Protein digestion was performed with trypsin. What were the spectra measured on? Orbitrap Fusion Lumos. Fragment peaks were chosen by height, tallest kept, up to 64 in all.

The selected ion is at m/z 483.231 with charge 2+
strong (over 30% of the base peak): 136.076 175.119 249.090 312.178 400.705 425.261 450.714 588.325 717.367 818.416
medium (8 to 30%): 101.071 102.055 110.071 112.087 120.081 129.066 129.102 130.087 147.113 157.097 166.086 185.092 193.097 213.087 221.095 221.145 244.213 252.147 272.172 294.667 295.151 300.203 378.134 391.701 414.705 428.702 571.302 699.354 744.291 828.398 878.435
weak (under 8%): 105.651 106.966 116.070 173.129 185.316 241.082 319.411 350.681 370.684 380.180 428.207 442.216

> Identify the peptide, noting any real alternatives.
1. M[Oxidation]TEYIHR | 99%

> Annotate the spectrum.
102.055: imm E, 110.071: imm H, 112.087: imm R-NH3, 136.076: imm Y, 175.119: y1, 185.092: b2-CH4SO, 221.095: a2, 249.090: b2, 294.667: y4++, 295.151: y2-NH3, 312.178: y2, 378.134: b3, 400.705: y6-H2O++, 425.261: y3, 571.302: y4-NH3, 588.325: y4, 699.354: y5-H2O, 717.367: y5, 818.416: y6

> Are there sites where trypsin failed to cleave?
No missed cleavages.

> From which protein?
VASt domain-containing protein (EHI_024350, C4M0I0), residues 19 to 25.

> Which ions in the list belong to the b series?
b2 and b3.